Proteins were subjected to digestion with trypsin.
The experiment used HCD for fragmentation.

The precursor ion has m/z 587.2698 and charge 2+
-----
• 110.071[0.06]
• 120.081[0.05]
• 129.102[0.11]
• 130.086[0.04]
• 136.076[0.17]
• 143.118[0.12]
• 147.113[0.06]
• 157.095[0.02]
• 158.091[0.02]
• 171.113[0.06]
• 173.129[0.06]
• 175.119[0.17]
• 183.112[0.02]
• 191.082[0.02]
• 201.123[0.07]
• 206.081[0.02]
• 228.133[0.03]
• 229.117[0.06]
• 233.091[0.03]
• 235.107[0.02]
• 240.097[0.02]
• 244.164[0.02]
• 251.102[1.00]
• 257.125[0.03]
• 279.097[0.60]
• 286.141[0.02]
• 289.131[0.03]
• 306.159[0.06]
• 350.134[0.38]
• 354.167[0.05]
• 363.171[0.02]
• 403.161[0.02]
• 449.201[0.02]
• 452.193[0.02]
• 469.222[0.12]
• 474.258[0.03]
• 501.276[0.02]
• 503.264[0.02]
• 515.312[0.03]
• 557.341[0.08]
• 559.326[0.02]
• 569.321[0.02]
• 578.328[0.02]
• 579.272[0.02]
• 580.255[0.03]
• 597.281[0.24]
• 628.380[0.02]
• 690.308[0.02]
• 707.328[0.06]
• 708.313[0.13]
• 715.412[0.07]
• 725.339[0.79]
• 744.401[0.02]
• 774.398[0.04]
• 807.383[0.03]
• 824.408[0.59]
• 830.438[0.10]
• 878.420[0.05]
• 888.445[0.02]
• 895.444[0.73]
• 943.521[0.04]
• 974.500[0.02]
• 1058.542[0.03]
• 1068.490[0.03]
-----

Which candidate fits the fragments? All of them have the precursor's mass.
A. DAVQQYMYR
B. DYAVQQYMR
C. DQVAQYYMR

B fits best. Counting the matched b and y ions gives 3 for A, 11 for B and 3 for C.

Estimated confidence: near certain
Fragment matches:
- immonium Y, 136.076
- internal-AV-CO, 143.118
- y1-NH3, 158.091
- internal-AV, 171.113
- y1, 175.119
- internal-VQ, 228.133
- internal-YA, 235.107
- a2, 251.102
- internal-QQ, 257.125
- b2, 279.097
- y2-NH3, 289.131
- y2, 306.159
- b3, 350.134
- y5++, 363.171
- b4, 449.201
- y3-NH3, 452.193
- y3, 469.222
- y4-H2O, 579.272
- y4-NH3, 580.255
- y4, 597.281
- y5-NH3, 708.313
- y5, 725.339
- y6-NH3, 807.383
- y6, 824.408
- y7-NH3, 878.420
- y7, 895.444
Probable co-eluting peptide: LDIDSAPITAR (2+, m/z 586.32): b2 229.117, y5 557.341, y6 628.380, y7 715.412, y8 830.438, y9 943.521, y10 1058.542